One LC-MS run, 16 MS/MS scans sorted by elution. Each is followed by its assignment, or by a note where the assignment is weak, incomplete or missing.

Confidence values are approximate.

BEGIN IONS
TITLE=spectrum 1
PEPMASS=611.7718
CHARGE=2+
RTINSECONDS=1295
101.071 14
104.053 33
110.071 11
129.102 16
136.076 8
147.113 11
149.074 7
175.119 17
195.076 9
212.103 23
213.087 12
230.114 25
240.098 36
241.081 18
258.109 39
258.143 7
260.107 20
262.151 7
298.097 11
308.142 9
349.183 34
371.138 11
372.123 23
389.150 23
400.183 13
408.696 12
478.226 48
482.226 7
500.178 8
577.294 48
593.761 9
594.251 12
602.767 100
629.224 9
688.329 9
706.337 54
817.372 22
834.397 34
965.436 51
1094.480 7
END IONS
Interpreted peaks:
mz,ion
175.119,y1
262.151,y2
349.183,y3
478.226,y4
577.294,y5
706.337,y6
834.397,y7
965.436,y8
1094.480,y9
258.109,b2
389.150,b3
688.329,y6-H2O
817.372,y7-NH3
408.696,y7-H2O++
240.098,b2-H2O
241.081,b2-NH3
371.138,b3-H2O
372.123,b3-NH3
500.178,b4-NH3
629.224,b5-NH3
101.071,a1
230.114,a2
602.767,p-H2O++
260.107,int. MQ
104.053,imm(M)
Best candidate: QEMQEVQ(deam)SSR
Confidence: 0.99
Modifications: deamidation on Q7; Theoretical neutral mass: 1221.5296 Da; Precursor error: -0.4 ppm; Neutral mass: 1221.529 Da

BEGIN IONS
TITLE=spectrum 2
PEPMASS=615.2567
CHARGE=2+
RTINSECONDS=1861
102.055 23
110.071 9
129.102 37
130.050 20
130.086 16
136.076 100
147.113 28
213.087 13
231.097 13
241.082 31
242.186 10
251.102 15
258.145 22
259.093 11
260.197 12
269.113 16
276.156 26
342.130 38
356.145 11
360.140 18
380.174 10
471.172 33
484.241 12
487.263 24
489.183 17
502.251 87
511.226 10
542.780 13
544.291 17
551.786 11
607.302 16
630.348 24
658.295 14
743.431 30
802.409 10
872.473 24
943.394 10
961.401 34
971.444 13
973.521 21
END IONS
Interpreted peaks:
mz,ion
269.113,y2
471.172,y4
511.226,b5
658.295,b6
380.174,b7++
961.401,b9
251.102,y2-H2O
943.394,b9-H2O
110.071,imm(H)
136.076,imm(Y)
Best candidate: HSQGTFTSDYS
Confidence: 0.75
Neutral mass: 1228.499 Da

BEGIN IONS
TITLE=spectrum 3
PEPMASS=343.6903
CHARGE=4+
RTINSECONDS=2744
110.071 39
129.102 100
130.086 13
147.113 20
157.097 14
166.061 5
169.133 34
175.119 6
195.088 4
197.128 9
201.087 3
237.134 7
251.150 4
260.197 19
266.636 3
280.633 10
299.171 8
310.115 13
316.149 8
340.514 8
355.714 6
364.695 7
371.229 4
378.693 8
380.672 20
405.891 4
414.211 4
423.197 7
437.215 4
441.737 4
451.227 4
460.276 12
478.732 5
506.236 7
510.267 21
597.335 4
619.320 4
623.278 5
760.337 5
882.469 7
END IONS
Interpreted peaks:
mz,ion
147.113,y1
423.197,y3
280.633,y4++
316.149,y5++
760.337,y6
380.672,y6++
437.215,y7++
129.102,y1-H2O
130.086,y1-NH3
110.071,imm(H)
Best candidate: LKQKLEAHM(ox)EK isolated at M+1
Confidence: 0.45
Close rivals: LKQ(deam)KLEAHM(ox)EK, 0.45
Deamidation and a 13C precursor both add about 1 Da.
Neutral mass: 1370.732 Da (M+1 peak)

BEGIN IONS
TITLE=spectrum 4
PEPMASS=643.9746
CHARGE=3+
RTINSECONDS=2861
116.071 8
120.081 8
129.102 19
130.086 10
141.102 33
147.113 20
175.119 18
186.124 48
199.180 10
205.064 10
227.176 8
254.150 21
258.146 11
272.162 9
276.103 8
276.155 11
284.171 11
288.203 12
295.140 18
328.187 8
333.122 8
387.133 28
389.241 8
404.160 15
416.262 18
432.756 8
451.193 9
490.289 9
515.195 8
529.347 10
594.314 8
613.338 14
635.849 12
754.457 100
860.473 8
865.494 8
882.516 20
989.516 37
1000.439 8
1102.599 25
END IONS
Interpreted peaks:
mz,ion
147.113,y1
284.171,y2
1000.439,y9
272.162,b3
129.102,y1-H2O
130.086,y1-NH3
254.150,b3-H2O
Best candidate: GTILISSEEGETEANN(deam)HK
Confidence: 0.35
Close rivals: GTILISSEEGETEAN(deam)NHK, 0.25
The site of the modification is ambiguous.
Neutral mass: 1928.902 Da

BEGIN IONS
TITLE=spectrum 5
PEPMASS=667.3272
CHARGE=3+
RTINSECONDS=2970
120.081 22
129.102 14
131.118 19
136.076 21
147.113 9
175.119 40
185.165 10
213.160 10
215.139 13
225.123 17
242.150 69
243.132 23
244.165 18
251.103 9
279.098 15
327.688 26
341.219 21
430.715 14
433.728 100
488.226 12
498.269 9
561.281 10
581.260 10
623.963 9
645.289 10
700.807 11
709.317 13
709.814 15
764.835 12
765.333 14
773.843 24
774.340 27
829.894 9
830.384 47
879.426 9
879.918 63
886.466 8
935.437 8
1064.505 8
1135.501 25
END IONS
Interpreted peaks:
mz,ion
175.119,y1
430.715,y7++
488.226,y8++
581.260,y10++
645.289,y11++
709.814,y12++
773.843,y13++
830.384,y14++
879.918,y15++
242.150,b2
341.219,b3
700.807,y12-H2O++
764.835,y13-H2O++
765.333,y13-NH3++
935.437,y16-NH3++
225.123,b2-NH3
185.165,int. VL-CO
213.160,int. VL
774.340,y13++ M+1
Best candidate: IQVLQQ(deam)QADDAEERAER
Confidence: 0.50
Close rivals: IQVLQ(deam)QQADDAEERAER, 0.45
The site of the modification is ambiguous.
Neutral mass: 1998.960 Da

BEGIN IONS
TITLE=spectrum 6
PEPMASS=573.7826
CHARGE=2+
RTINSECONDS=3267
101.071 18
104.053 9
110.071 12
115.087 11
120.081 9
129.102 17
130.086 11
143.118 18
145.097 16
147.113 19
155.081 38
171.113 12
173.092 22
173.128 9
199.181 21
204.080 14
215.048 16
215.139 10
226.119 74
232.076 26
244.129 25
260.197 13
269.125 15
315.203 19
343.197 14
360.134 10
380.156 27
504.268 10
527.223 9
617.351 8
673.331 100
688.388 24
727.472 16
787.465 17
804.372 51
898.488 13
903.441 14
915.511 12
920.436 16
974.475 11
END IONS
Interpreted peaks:
mz,ion
147.113,y1
673.331,y6
804.372,y7
903.441,y8
974.475,y9
173.092,b2
244.129,b3
343.197,b4
129.102,y1-H2O
130.086,y1-NH3
155.081,b2-H2O
226.119,b3-H2O
145.097,a2
315.203,a4
143.118,int. AV-CO
171.113,int. AV
380.156,int. PD(-h2o)GQ
527.223,int. PD(-h2o)GQF
101.071,imm(Q)
104.053,imm(M)
120.081,imm(F)
Best candidate: ATAVMPD(-h2o)GQFK
Confidence: 0.85
Modifications: dehydration on D7; Theoretical neutral mass: 1145.5539 Da; Precursor error: -2.9 ppm; Neutral mass: 1145.551 Da

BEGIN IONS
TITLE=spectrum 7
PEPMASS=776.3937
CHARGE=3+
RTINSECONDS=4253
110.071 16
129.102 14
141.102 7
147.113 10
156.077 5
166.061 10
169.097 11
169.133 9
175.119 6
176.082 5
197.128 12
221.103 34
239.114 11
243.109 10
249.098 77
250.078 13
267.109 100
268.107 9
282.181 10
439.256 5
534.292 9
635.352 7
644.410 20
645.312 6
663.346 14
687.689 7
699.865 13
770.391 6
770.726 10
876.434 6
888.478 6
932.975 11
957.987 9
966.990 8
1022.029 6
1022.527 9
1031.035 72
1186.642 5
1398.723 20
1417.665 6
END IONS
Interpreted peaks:
mz,ion
147.113,y1
644.410,y5
888.478,y7
1186.642,y10
1398.723,y12
699.865,y12++
876.434,y15++
932.975,y16++
1031.035,y18++
687.689,y18+++
267.109,b2
129.102,y1-H2O
1022.029,y18-H2O++
1022.527,y18-NH3++
249.098,b2-H2O
239.114,a2
770.391,p-H2O+++
169.133,int. PV-CO
197.128,int. PV
439.256,int. PVIE
663.346,int. PVIESH
110.071,imm(H)
770.726,p-H2O+++ M+1
Best candidate: EHPVIESHPDNALEDLRLDK
Confidence: 0.90
Modifications: none; Theoretical neutral mass: 2326.1553 Da; Precursor error: +1.7 ppm; Neutral mass: 2326.159 Da

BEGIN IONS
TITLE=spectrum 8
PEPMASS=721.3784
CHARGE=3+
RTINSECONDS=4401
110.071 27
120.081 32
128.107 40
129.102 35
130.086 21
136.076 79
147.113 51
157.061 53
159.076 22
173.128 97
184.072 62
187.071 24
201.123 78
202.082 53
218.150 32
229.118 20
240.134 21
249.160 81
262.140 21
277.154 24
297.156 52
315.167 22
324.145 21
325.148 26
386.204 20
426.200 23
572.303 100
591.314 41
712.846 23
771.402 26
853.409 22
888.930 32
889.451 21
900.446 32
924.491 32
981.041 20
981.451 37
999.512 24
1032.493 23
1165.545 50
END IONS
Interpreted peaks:
mz,ion
147.113,y1
262.140,y2
572.303,y5
771.402,y7
900.446,y8
999.512,y9
924.491,y18++
202.082,b2
315.167,b3
386.204,b4
129.102,y1-H2O
130.086,y1-NH3
591.314,y11-H2O++
184.072,b2-H2O
297.156,b3-H2O
426.200,int. EAQP
110.071,imm(H)
Best candidate: (cam)-GSLAAVAHAQSLVEAQPNVDK
Confidence: 0.40
Neutral mass: 2161.113 Da

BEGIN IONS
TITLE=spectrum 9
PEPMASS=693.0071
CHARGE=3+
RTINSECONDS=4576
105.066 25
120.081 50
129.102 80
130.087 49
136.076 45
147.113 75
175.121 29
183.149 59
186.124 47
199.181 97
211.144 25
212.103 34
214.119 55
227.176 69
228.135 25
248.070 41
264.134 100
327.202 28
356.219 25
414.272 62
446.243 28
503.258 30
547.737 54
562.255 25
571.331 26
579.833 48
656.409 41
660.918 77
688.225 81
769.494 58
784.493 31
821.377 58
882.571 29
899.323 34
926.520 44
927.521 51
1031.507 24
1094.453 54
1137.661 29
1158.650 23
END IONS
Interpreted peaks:
mz,ion
147.113,y1
688.225,b6
899.323,b8
129.102,y1-H2O
130.087,y1-NH3
Best candidate: M(ox)DAEQD(-h2o)PNVQVDHLNLLK
Confidence: 0.15
Close rivals: M(ox)D(-h2o)AEQDPNVQVDHLNLLK, 0.15
The site of the modification is ambiguous.
Neutral mass: 2075.999 Da

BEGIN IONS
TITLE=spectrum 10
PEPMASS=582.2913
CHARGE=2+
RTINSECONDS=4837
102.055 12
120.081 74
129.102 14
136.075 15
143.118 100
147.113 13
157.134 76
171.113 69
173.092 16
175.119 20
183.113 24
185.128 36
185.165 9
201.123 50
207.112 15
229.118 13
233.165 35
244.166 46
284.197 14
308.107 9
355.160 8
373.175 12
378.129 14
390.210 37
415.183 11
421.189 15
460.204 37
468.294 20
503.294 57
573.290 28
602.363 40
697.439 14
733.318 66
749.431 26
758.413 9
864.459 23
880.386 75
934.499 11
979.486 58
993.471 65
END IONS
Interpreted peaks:
mz,ion
147.113,y1
373.175,y3
460.204,y4
573.290,y5
733.318,y6
880.386,y7
993.471,y8
171.113,b2
284.197,b3
129.102,y1-H2O
355.160,y3-H2O
143.118,a2
183.113,int. LS-H2O
201.123,int. LS
308.107,int. FC(cam)
421.189,int. LFC(cam)
102.055,imm(E)
120.081,imm(F)
Best candidate: AVLFC(cam)LSED(-h2o)K
Confidence: 0.70
Close rivals: AVLFC(cam)LSE(-h2o)DK, 0.15
The site of the modification is ambiguous.
Neutral mass: 1162.568 Da

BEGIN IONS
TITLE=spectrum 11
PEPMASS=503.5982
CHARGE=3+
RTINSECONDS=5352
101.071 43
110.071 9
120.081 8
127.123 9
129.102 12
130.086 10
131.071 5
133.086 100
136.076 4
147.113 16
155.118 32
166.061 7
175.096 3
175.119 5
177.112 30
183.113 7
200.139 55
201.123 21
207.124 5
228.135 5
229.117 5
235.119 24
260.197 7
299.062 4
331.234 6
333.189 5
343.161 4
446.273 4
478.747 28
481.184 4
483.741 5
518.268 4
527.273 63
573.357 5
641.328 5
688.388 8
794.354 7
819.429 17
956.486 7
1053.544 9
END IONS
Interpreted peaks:
mz,ion
147.113,y1
260.197,y2
331.234,y3
573.357,y5
688.388,y6
819.429,y7
956.486,y8
478.747,y8++
1053.544,y9
527.273,y9++
641.328,y11++
228.135,b2
343.161,b3
129.102,y1-H2O
130.086,y1-NH3
518.268,y9-H2O++
101.071,a1
200.139,a2
201.123,int. DI-CO
207.124,int. PH-CO
229.117,int. DI
235.119,int. PH
481.184,int. PHMD
110.071,imm(H)
Best candidate: (cam)-AVDIPHMDIEALK
Confidence: 0.70
Neutral mass: 1507.773 Da

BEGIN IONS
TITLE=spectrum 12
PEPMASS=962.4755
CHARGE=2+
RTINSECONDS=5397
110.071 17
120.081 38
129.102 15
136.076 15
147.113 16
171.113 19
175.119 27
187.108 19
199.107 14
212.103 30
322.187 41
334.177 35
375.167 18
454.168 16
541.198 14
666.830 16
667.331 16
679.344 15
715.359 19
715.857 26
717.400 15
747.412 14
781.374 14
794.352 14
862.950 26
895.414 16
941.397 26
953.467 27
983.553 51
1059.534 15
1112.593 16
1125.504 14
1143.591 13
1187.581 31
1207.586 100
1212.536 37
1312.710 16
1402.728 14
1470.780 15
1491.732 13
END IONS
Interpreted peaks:
mz,ion
175.119,y1
983.553,y9
1112.593,y10
1312.710,y12
1470.780,y14
454.168,b4
541.198,b5
941.397,b9
953.467,p-H2O++
110.071,imm(H)
Best candidate: GSDH(cam)SASLEPGELAELVR
Confidence: 0.25
Close rivals: (cam)-GSDHSASLEPGELAELVR, 0.05
The site of the modification is ambiguous.
Neutral mass: 1922.936 Da

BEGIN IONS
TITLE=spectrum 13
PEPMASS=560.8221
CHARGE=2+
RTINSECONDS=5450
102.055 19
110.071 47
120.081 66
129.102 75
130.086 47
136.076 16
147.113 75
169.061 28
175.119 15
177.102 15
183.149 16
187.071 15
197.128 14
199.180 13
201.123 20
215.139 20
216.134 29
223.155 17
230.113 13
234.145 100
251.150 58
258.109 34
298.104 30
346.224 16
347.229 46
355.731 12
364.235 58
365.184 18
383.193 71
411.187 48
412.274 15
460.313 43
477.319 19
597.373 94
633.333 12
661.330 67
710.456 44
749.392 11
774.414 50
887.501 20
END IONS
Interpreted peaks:
mz,ion
147.113,y1
234.145,y2
347.229,y3
460.313,y4
597.373,y5
710.456,y6
355.731,y6++
412.274,y7++
187.071,b2
298.104,b3
411.187,b4
661.330,b6
774.414,b7
887.501,b8
129.102,y1-H2O
130.086,y1-NH3
216.134,y2-H2O
169.061,b2-H2O
102.055,a1
383.193,a4
633.333,a6
201.123,int. IS
223.155,int. IH-CO
251.150,int. IH
364.235,int. IIH
477.319,int. IIHL
110.071,imm(H)
Best candidate: EGE(-h2o)IIHLISK
Confidence: 0.85
Close rivals: E(-h2o)GEIIHLISK, 0.05
The site of the modification is ambiguous.
Modifications: dehydration on E3; Theoretical neutral mass: 1119.6288 Da; Precursor error: +0.7 ppm; Neutral mass: 1119.630 Da

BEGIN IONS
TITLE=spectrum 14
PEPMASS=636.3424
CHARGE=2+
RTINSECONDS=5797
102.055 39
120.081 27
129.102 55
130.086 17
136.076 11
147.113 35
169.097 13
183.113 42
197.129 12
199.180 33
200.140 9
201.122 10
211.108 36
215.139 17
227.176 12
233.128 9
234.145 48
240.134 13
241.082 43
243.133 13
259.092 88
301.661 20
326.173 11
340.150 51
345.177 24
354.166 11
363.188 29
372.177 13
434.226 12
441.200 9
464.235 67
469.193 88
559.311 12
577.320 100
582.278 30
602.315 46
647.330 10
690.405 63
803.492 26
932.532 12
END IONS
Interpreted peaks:
mz,ion
147.113,y1
234.145,y2
363.188,y3
464.235,y4
577.320,y5
690.405,y6
803.492,y7
932.532,y8
211.108,b2
340.150,b3
469.193,b4
582.278,b5
129.102,y1-H2O
130.086,y1-NH3
345.177,y3-H2O
559.311,y5-H2O
183.113,a2
441.200,a4
197.129,int. LT-H2O
199.180,int. LI-CO
215.139,int. LT
227.176,int. LI
241.082,int. EE-H2O
243.133,int. EL
259.092,int. EE
354.166,int. EEL-H2O
372.177,int. EEL
102.055,imm(E)
Best candidate: E(-h2o)VEELILTESK
Confidence: 0.45
Close rivals: EVE(-h2o)ELILTESK, 0.40
The site of the modification is ambiguous.
Neutral mass: 1270.670 Da

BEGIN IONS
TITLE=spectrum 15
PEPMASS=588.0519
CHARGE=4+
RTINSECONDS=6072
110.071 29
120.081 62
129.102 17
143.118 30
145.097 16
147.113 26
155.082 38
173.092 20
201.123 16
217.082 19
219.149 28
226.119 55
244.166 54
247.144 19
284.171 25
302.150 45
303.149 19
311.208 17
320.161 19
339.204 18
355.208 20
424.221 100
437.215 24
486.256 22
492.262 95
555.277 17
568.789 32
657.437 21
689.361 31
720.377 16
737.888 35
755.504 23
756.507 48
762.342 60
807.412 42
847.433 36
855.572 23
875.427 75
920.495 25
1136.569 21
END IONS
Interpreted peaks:
mz,ion
147.113,y1
284.171,y2
355.208,y3
720.377,y6
807.412,y7
920.495,y8
1136.569,y10
568.789,y10++
689.361,y13++
737.888,y14++
437.215,b4
762.342,b7
875.427,b8
129.102,y1-H2O
143.118,a2
847.433,a8
155.082,int. PG
201.123,int. LS
217.082,int. SE
226.119,int. PGA
339.204,int. LPGA
555.277,int. PGALSE
110.071,imm(H)
Best candidate: AVEHLD(-h2o)DLPGALSELSDLHAHK
Confidence: 0.45
Close rivals: AVEHLDD(-h2o)LPGALSELSDLHAHK, 0.45
The site of the modification is ambiguous.
Source protein: Hemoglobin subunit alpha (HBA, P01966); Protein positions: 70-91; Neutral mass: 2348.178 Da

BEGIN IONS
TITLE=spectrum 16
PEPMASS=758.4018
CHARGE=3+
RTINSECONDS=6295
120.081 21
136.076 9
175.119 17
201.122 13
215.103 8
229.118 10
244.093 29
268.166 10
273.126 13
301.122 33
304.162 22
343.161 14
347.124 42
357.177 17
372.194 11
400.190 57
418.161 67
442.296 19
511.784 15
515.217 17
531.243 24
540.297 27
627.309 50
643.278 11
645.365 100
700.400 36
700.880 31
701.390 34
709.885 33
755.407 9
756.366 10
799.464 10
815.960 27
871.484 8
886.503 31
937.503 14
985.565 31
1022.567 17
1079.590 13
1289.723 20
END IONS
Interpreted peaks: nothing assigned
Best candidate: unknown
Neutral mass: 2272.184 Da

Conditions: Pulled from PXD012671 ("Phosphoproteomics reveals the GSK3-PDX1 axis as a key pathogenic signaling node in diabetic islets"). Species listed for the study: Homo sapiens and Mus musculus. Sample conditions: material: pancreatic islets. Protease for the digest: trypsin. Run on Q Exactive, fragmented with HCD.